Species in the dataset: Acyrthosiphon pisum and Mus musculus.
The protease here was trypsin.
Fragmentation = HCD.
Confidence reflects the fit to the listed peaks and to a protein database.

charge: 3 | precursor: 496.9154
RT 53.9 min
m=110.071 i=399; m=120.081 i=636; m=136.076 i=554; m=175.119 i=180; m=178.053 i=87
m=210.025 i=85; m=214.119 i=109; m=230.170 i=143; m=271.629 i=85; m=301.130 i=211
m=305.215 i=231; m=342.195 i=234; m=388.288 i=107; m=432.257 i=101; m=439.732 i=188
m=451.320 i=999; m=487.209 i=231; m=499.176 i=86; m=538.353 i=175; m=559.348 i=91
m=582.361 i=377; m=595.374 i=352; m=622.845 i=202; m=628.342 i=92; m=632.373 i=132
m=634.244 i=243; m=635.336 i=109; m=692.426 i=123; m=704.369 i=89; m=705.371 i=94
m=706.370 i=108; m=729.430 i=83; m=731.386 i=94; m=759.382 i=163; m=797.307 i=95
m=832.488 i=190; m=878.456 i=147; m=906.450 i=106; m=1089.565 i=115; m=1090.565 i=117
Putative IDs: {"YHWM[Oxidation]YPGSK[TMTpro]": 0.99}
Molecular formula: C64[13C]7H98N14[15N]2O17S | Precursor mass error: +3.5 ppm | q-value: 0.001 | Source protein: Neuronal membrane glycoprotein M6-b (Gpm6b, P35803) | Location: 32-40 | Organism: Mus musculus | Precursor neutral mass: 1487.724 Da | Residues whose order the peaks leave open: Y1-H2
Matched peaks: 110.071 is imm H; 136.076 is imm Y; 301.130 is b2; 305.215 is cleaved tag; 451.320 is y1; 487.209 is b3; 538.353 is y2; 595.374 is y3; 634.244 is b4; 692.426 is y4; 797.307 is b5